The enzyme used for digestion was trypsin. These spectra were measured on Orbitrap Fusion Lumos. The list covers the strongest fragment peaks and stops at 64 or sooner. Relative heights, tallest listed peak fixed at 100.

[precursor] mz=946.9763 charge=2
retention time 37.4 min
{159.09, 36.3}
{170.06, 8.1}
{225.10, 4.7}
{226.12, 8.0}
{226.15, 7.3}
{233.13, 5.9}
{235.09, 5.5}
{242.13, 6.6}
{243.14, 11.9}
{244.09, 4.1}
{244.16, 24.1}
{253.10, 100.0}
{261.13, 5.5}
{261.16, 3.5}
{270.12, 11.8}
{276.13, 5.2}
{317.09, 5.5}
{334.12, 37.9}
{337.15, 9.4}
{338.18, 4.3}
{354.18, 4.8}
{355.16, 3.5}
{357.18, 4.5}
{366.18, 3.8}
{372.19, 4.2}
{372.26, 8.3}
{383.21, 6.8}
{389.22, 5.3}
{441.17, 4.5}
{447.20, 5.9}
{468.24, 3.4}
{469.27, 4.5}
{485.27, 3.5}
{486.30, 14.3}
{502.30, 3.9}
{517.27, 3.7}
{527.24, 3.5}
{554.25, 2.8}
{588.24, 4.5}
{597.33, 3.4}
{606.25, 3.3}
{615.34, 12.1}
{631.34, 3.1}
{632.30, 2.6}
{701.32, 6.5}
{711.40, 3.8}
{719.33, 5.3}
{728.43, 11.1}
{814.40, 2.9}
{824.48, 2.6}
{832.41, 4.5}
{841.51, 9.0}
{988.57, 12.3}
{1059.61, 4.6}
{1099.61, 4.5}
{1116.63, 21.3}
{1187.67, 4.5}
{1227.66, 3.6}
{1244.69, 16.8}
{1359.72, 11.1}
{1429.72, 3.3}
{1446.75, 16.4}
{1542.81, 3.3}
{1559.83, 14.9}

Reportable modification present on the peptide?
Yes, it bears oxidation on M2.

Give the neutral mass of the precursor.
1891.938 Da, found by subtracting 1.00728 from the m/z and multiplying the difference by 2.

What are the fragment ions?
ion	m/z
b2	334.12
imm. W	159.09
y2	244.16
y10	1116.63
y12	1244.69
y14	1446.75
y15	1559.83
y4	486.30
y8	988.57
y5	615.34
internal NK	243.14
b2-64	270.12
y13	1359.72
y6	728.43
y7	841.51
y3	372.26
y2-18	226.15
b3-64	383.21
b3	447.20
internal M[Oxidation]L-28	233.13
internal M[Oxidation]L	261.13
internal GAFL	389.22
internal GAF	276.13
internal ENK-18	354.18
y9	1059.61
y10-17	1099.61
y4-17	469.27
y11	1187.67
internal LEN	357.18
internal ENK	372.19
internal EN	244.09
y6-17	711.40
y12-17	1227.66
internal FL	261.16
internal LENK	485.27
y5-18	597.33
y14-17	1429.72
y15-17	1542.81
y7-17	824.48

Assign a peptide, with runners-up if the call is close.
1. WM[Oxidation]LSDGAGAFLLENKPK (99%)

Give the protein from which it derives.
3-oxoacyl-[acyl-carrier-protein] synthase III protein DarB (darB, A5FKX6), residues 188 to 204.

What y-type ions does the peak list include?
y2, y3, y4, y5, y6, y7, y8, y9, y10, y11, y12, y13, y14 and y15.